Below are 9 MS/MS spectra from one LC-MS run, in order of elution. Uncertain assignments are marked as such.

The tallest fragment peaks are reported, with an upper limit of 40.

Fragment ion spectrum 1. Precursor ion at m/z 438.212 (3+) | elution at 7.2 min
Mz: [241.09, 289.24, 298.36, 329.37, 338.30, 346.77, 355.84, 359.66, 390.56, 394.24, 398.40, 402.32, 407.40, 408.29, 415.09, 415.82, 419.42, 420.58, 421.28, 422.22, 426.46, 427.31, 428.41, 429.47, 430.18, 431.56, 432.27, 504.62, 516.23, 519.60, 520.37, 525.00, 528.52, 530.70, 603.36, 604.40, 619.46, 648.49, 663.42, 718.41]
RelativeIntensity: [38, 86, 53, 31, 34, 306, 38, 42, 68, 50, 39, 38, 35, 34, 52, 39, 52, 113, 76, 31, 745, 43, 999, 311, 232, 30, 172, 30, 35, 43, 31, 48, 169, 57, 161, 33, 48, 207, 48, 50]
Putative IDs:
#1 QESIHN[Deamidated]SNNIR (95%)
Organism: Trypanosoma brucei
Peak identities: y_3+ (402.32) | y_4+ (516.23) | y_5+ (603.36) | y_6+ (718.41) | y_6++ (359.66) | y_7++ (428.41) | y_9++ (528.52) | b_6++ (355.84) | b_2-NH3+ (241.09) | b_5-H2O++ (289.24) | a_4+ (430.18) | b_6-H2O++ or y_9-H2O+++ (346.77) | p-H2O+++ (432.27) | y_5+ M+1 (604.40)

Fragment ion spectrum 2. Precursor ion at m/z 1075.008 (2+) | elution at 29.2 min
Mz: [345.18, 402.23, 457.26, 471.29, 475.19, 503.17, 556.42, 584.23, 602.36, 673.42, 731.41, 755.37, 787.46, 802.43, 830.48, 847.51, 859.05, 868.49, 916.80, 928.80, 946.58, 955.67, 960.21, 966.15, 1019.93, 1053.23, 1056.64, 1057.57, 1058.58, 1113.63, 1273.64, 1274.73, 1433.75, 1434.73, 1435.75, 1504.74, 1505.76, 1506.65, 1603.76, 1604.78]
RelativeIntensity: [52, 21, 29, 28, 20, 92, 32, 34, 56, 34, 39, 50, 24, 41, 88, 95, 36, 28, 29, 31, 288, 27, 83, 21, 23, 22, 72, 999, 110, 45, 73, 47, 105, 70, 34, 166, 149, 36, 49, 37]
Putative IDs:
#1 TQSDIVAC[Carbamidomethyl]C[Carbamidomethyl]GTSLSHEALAK as its M+1 isotope (99%)
Organism: Trypanosoma brucei
Peak identities: y_4+ (402.23) | y_7+ (755.37) | y_8+ (868.49) | y_9+ (955.67) | y_10+ (1056.64) | y_11+ (1113.63) | y_12+ (1273.64) | y_13+ (1433.75) | y_14+ (1504.74) | y_15+ (1603.76) | y_15++ (802.43) | y_16++ (859.05) | y_18++ (960.21) | a_8+ (847.51) | y_12+ M+1 (1274.73) | y_13+ M+1 (1434.73) | y_14+ M+1 (1505.76) | y_15+ M+1 (1604.78)

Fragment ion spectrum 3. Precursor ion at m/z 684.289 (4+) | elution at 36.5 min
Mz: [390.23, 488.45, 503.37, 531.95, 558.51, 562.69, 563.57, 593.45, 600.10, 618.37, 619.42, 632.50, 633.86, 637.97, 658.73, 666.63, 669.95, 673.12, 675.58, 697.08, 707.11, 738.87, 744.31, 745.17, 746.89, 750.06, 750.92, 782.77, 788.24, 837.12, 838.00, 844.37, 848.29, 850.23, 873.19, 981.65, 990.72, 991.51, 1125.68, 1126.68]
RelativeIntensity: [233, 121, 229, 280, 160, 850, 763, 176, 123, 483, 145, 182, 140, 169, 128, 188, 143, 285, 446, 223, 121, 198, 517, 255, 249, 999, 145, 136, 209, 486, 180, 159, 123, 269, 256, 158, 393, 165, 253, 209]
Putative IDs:
#1 SVWDPAQHNPNWSDSYGHDITNR and a calcium ion in place of two protons (+37.947 Da), position not fixed by the fragments (40%)
Peak identities: y_3+ (390.23) | y_4+ (503.37) | y_5+ (618.37) | y_9++ (531.95) | y_19+++ (750.06) | y_20+++ (788.24) | b_14++ (837.12) | b_17++ (990.72) | b_17-H2O++ (981.65) | y_8++ or b_4+ (488.45) | y_14++ or y_21+++ (850.23) | y_5+ M+1 (619.42)

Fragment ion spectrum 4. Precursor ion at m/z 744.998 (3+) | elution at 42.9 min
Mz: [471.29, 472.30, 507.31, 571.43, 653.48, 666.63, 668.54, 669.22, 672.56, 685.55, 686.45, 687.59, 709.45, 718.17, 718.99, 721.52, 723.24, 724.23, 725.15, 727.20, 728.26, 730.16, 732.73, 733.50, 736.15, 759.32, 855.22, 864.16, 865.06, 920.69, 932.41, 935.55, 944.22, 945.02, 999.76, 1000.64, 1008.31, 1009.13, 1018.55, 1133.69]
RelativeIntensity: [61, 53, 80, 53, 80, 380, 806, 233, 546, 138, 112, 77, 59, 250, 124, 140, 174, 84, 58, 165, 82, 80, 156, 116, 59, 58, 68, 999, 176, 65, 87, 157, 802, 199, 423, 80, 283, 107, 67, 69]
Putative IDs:
#1 AFQC[Carbamidomethyl]PIFHVN[Deamidated]GDC[Carbamidomethyl]PEDVAR (85%)
Organism: Trypanosoma brucei
Peak identities: y_9+ (1018.55) | y_10+ (1133.69) | y_13++ (759.32) | y_15++ (864.16) | y_16++ (944.22) | y_17++ (1008.31) | y_17+++ (672.56) | y_18+++ (721.52) | b_4+ (507.31) | y_5-H2O+ (571.43) | y_6-NH3+ (669.22) | y_12++ or b_12-H2O++ (685.55)

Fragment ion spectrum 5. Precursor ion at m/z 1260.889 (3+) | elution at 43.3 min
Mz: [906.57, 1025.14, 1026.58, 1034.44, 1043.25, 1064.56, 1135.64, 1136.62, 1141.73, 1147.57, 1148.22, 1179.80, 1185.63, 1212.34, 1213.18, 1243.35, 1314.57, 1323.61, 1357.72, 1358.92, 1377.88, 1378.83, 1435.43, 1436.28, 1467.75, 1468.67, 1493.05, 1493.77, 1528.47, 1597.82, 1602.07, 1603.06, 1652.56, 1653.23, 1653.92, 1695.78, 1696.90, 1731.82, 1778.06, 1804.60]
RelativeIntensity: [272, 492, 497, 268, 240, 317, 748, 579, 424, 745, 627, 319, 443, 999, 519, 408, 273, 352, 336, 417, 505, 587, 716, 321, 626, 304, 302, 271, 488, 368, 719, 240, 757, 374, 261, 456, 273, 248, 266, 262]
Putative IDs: no reliable match

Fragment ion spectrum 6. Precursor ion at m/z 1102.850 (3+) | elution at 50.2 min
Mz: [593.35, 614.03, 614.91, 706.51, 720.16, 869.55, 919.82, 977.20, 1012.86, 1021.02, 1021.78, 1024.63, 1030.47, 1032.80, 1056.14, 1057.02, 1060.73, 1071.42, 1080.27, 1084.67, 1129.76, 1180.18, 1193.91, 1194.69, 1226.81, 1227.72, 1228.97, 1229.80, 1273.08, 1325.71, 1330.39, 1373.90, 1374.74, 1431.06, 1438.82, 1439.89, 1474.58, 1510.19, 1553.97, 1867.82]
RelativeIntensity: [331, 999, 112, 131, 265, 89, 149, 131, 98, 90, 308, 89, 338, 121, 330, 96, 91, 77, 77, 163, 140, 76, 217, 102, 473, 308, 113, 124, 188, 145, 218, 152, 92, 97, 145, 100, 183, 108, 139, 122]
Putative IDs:
#1 ISSASNSDSAGAFSAN[Deamidated]GTQLPDPPYYLPHSPR as its M+1 isotope (85%)
Organism: Trypanosoma brucei
Peak identities: y_5+ (593.35) | y_6+ (706.51) | y_7+ (869.55) | y_8+ (1032.80) | y_10+ (1226.81) | y_10++ (614.03) | y_12+ (1438.82) | y_12++ (720.16) | y_16++ (919.82) | y_17++ (977.20) | y_18++ (1012.86) | y_19++ (1056.14) | y_22++ (1193.91) | y_24++ (1273.08) | y_25++ (1330.39) | y_26++ (1373.90) | y_27++ (1431.06) | y_29++ (1510.19) | b_20+ (1867.82) | b_12-H2O+ (1030.47) | b_23-H2O++ (1080.27) | a_15+ (1325.71) | y_9+ or y_20++ (1129.76) | y_28++ or b_29++ (1474.58) | y_10+ M+1 (1227.72) | y_12+ M+1 (1439.89)

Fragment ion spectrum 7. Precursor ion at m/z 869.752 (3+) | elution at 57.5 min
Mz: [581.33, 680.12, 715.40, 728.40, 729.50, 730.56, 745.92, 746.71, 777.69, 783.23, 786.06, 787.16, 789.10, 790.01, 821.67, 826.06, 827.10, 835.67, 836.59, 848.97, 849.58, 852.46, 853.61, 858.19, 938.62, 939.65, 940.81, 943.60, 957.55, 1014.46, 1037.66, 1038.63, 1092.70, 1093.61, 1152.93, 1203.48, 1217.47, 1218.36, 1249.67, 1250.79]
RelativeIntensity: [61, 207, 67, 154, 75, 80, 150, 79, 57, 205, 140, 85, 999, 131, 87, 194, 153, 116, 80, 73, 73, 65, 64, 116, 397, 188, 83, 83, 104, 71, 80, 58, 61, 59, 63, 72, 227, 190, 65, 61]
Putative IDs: unassigned

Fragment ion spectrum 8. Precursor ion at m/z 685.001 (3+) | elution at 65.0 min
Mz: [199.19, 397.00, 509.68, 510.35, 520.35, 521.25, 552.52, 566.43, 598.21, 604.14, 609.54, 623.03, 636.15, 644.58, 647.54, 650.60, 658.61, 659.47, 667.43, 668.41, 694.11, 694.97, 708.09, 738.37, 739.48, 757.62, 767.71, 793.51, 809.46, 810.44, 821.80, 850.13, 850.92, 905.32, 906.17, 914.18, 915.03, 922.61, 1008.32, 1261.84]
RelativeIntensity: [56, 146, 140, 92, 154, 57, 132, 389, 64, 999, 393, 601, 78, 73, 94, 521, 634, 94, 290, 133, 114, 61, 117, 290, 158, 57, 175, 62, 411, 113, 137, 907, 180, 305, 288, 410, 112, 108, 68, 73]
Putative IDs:
#1 LLQGGAVDPELLAAFNC[Carbamidomethyl]AR with a potassium ion in place of a proton (+37.956 Da) (unlocalised) (90%)
Organism: Trypanosoma brucei
Peak identities: y_4+ (520.35) | y_5+ (667.43) | y_6+ (738.37) | y_7+ (809.46) | y_8+ (922.61) | y_11++ (650.60) | y_12++ (708.09) | y_13++ (757.62) | y_15++ (821.80) | y_16++ (850.13) | y_17++ (914.18) | b_11++ (566.43) | b_12++ (623.03) | b_13++ (658.61) | b_14++ (694.11) | b_15++ (767.71) | a_2+ (199.19) | y_4+ M+1 (521.25) | y_5+ M+1 (668.41) | y_6+ M+1 (739.48) | y_7+ M+1 (810.44)

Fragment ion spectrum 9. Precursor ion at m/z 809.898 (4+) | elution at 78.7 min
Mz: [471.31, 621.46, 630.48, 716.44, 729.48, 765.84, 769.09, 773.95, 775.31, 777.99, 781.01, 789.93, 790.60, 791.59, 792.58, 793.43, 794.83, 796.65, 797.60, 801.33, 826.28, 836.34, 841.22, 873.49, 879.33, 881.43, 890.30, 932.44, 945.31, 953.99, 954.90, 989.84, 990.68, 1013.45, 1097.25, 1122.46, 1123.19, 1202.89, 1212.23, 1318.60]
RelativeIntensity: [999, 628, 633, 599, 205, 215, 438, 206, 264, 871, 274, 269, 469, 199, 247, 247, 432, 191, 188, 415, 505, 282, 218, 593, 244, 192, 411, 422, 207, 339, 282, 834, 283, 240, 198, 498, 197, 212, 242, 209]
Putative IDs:
#1 EAGWTWLVYDAQQAGERPLLVVNMPAQR + a potassium ion in place of a proton (+37.956 Da) (site open) (40%)
Peak identities: y_4+ (471.31) | y_6+ (716.44) | y_14++ (790.60) | y_15++ (826.28) | y_16++ (890.30) | y_17++ (953.99) | y_18++ (989.84) | b_6+ (769.09) | b_21-H2O++ (1202.89) | b_23++ or y_23-H2O++ (1318.60)

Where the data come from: Organism of origin: Trypanosoma brucei brucei TREU927. Conditions of this sample: strain: TREU927; material: affinity-purified mitoribosomal small subunit assembly intermediate. Digestion of the proteins employed trypsin. MS instrument: LTQ Orbitrap Elite. Low-resolution MS/MS; allow 0.5 m/z on fragment masses.